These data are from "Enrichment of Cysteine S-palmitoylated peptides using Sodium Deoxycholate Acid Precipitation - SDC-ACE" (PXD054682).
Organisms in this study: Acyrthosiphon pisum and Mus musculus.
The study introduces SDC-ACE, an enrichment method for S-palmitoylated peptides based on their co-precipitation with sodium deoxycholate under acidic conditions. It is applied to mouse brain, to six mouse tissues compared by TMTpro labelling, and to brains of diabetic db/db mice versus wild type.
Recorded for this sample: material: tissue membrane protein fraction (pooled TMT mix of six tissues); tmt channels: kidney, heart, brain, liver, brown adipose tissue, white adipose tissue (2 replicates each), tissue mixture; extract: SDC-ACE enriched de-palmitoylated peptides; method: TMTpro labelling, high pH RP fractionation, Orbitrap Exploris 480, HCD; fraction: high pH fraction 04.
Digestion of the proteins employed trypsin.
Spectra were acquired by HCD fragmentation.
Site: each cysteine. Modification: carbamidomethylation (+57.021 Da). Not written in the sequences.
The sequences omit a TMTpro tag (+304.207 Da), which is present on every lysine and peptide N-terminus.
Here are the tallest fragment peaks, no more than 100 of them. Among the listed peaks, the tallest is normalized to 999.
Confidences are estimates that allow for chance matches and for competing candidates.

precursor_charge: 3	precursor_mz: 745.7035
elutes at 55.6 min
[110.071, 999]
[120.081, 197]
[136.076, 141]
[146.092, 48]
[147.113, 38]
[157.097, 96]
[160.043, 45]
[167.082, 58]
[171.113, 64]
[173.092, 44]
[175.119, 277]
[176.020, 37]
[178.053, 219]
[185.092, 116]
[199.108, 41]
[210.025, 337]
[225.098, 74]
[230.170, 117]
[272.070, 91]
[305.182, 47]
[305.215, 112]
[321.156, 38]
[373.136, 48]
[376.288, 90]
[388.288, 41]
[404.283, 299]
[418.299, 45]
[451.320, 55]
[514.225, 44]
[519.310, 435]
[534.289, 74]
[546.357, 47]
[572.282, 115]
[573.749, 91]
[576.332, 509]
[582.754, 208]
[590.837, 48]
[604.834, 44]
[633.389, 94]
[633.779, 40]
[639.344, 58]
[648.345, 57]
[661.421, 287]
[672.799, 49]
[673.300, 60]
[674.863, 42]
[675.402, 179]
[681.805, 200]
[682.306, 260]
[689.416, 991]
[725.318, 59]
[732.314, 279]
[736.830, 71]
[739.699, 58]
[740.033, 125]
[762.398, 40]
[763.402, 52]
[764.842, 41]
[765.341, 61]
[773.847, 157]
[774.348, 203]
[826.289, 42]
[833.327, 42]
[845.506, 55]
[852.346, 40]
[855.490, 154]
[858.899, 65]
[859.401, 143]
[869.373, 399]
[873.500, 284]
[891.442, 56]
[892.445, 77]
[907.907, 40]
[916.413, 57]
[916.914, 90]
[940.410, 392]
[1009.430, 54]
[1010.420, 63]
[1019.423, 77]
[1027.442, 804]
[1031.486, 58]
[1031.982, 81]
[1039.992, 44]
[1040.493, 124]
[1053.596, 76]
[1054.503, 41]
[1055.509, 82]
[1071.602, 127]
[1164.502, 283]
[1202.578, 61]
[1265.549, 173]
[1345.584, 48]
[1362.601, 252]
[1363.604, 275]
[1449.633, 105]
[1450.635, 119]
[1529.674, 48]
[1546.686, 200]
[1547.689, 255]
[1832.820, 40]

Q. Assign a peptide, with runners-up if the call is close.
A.
#1 VN[Deamidated]GLPSPTHSAHCSFYR (confidence 99%)

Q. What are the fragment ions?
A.
110.071,immonium H
689.416,b4
1027.442,y8
576.332,b3
519.310,b2
869.373,y6
940.410,y7
404.283,b1
661.421,a4
873.500,b6
1164.502,y9
732.314,y5
175.119,y1
1363.604,y11 iso1
682.306,y11^2 iso1
1547.689,y13 iso1
1362.601,y11
582.754,y9^2
774.348,y13^2 iso1
681.805,y11^2
1546.686,y13
120.081,immonium F
1265.549,y10
773.847,y13^2
855.490,b6-H2O
136.076,immonium Y
1071.602,b8
740.033,parent-NH3^3
1450.635,y12 iso1
185.092,int PS
572.282,y4
305.215,tag ion
1449.633,y12
157.097,int PS-CO
573.749,y9-H2O^2
916.914,y16^2 iso1
376.288,a1
1053.596,b8-H2O
225.098,int HS
858.899,y15^2
171.113,int GL
1010.420,y8-NH3
765.341,y13-NH3^2
673.300,y11-H2O^2 iso1
725.318,y12^2
639.344,b10-H2O^2
739.699,parent-H2O^3
167.082,int PS-H2O
916.413,y16^2
648.345,b10^2
845.506,a6
1009.430,y8-H2O
672.799,y11-H2O^2
1345.584,y11-NH3
604.834,b9^2
514.225,y8^2
674.863,b11-H2O^2
764.842,y13-H2O^2
199.108,int PT
907.907,y16-NH3^2
852.346,y6-NH3
321.156,y2-NH3